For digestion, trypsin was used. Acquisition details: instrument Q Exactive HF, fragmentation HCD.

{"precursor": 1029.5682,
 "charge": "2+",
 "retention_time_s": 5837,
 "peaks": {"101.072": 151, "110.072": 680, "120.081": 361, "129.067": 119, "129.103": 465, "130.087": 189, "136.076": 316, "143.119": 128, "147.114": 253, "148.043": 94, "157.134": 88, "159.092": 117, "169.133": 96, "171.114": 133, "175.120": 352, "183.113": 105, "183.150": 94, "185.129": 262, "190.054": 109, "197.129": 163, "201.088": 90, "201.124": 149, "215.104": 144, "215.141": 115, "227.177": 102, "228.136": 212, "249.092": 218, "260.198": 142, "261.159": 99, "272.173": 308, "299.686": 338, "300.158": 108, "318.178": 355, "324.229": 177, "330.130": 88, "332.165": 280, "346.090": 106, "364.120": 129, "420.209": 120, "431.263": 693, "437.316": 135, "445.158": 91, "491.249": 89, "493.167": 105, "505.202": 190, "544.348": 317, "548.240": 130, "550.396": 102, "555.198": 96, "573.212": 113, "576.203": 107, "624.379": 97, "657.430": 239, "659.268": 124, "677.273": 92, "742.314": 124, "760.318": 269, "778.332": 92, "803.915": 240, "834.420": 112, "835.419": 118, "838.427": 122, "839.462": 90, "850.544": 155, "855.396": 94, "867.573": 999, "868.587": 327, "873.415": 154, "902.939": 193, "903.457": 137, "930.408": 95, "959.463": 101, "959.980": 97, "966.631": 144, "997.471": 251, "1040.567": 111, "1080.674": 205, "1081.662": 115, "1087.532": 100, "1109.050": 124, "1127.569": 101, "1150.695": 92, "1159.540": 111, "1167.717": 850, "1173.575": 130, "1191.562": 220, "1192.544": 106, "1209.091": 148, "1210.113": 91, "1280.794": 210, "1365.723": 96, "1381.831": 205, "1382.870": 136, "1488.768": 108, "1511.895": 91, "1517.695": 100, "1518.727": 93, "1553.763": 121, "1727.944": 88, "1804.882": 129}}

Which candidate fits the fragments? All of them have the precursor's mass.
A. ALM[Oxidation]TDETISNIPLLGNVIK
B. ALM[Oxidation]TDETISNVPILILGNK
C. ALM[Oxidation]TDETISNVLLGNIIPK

It is B, ALM[Oxidation]TDETISNVPILILGNK.

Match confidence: 0.99
Identified fragments: y1-H2O at 129.103, y1-NH3 at 130.087, y1 at 147.114, a2 at 157.134, b2 at 185.129, y2 at 261.159, y3 at 318.178, internal PIL at 324.229, b3 at 332.165, internal M[Oxidation]TD at 364.120, y4 at 431.263, internal PILI at 437.316, y5 at 544.348, b5 at 548.240, internal PILIL at 550.396, y6 at 657.430, b6-H2O at 659.268, b7-H2O at 760.318, b7 at 778.332, y8-NH3 at 850.544, y8 at 867.573, b8-H2O at 873.415, y9 at 966.631, y10 at 1080.674, b11-CH4SO at 1127.569, y11-NH3 at 1150.695, y11 at 1167.717, b11 at 1191.562, y12 at 1280.794, y13 at 1381.831